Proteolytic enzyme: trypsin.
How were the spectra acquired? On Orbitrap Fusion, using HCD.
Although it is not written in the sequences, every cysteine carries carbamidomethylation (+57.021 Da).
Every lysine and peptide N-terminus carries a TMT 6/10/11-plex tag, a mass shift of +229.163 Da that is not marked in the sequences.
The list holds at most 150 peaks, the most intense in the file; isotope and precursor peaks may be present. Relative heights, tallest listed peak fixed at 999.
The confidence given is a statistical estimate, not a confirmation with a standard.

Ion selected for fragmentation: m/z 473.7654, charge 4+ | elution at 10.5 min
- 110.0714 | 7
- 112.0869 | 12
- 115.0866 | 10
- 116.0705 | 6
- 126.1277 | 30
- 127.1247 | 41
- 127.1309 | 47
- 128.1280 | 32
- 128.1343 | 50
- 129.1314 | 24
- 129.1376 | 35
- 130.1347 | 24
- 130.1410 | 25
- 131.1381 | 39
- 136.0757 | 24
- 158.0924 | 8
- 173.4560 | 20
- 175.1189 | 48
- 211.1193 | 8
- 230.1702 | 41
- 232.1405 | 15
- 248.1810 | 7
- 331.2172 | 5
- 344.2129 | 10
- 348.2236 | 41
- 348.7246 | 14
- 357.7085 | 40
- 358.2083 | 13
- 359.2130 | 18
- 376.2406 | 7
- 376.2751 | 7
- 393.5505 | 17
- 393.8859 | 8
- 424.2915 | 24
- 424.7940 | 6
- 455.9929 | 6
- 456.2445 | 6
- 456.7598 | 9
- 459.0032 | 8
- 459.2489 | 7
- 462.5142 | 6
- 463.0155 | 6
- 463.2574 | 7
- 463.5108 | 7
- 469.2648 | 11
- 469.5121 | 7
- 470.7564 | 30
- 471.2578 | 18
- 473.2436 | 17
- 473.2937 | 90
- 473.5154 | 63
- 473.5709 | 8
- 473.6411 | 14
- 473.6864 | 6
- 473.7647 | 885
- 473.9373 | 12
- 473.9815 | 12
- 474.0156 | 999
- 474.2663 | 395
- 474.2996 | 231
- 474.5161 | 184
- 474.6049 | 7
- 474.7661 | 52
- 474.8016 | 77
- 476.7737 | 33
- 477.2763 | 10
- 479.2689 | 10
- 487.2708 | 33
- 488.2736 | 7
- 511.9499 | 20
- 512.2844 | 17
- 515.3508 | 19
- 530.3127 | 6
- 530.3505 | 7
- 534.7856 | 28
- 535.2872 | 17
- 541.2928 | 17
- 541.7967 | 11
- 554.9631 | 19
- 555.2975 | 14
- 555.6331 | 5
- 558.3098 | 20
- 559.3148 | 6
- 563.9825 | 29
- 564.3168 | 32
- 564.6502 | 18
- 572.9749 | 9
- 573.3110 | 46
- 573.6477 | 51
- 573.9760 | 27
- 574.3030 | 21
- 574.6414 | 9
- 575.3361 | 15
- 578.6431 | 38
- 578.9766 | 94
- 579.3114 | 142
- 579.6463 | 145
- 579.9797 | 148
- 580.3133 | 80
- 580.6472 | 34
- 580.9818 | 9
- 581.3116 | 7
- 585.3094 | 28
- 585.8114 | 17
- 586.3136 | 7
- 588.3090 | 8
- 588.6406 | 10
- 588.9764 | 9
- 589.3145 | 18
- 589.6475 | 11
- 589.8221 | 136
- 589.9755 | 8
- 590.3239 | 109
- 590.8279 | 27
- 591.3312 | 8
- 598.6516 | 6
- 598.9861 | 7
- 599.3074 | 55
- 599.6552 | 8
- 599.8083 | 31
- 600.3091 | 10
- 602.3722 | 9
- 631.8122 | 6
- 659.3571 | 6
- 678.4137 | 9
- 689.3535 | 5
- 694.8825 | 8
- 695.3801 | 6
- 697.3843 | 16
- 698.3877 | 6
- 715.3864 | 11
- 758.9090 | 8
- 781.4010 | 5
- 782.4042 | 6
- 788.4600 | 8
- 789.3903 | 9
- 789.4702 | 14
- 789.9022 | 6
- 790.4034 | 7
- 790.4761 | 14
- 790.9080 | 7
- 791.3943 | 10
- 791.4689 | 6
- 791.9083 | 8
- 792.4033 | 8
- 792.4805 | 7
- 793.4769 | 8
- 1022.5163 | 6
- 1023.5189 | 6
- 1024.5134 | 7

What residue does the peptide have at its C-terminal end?
Arginine (R).

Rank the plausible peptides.
EQARPEQEYKR
Match confidence: 99%
Close rivals: none found

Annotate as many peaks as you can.
p^4 13C (474.0156) | p^4 (473.7647) | p^4 13C2 (474.2663) | p^4 13C3 (474.5161) | y7^2 (589.8221) | y7^2 13C (590.3239) | b8^2 (599.3074) | b10^3 13C (573.6477) | tag reporter (128.1343) | y1 (175.1189) | tag reporter (127.1309) | b10^3 (573.3110) | tag reporter (127.1247) | whole tag (230.1702) | y3^2 (348.2236) | b4^2 (357.7085) | tag reporter (131.1381) | tag reporter (129.1376) | b2 (487.2708) | y5^2 (476.7737) | tag reporter (128.1280) | b8^2 13C (599.8083) | tag reporter (126.1277) | b6^2 (470.7564) | b7^2 (534.7856) | y7^2 13C2 (590.8279) | tag reporter (130.1410) | tag reporter (130.1347) | tag reporter (129.1314) | immonium Y (136.0757) | y10^3 (511.9499) | b3 (558.3098) | y2-NH3 (515.3508) | b1 (359.2130) | b6^2 13C (471.2578) | y10^3 13C (512.2844) | y7^3 (393.5505) | b7^2 13C (535.2872) | y6^2 (541.2928) | b4-NH3 (697.3843) | y3^2 13C (348.7246) | b4^2 13C (358.2083) | immonium R-NH3 (112.0869) | y9^3 (469.2648) | y6^2 13C (541.7967) | y5^2 13C (477.2763) | b8^2 13C2 (600.3091) | y3-NH3 (678.4137) | y7^3 13C (393.8859) | y9-NH3^2 (694.8825) | y1-NH3 (158.0924) | y7^2 13C3 (591.3312) | y10-NH3^2 (758.9090) | b2 13C (488.2736) | p-NH3^4 (469.5121) | y8-NH3^2 (659.3571) | b4-NH3 13C (698.3877) | b3 13C (559.3148) | y9-NH3^2 13C (695.3801) | a3 (530.3127) | a1 (331.2172)

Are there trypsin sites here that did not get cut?
Missed cleavages: 1; C-terminal to K10.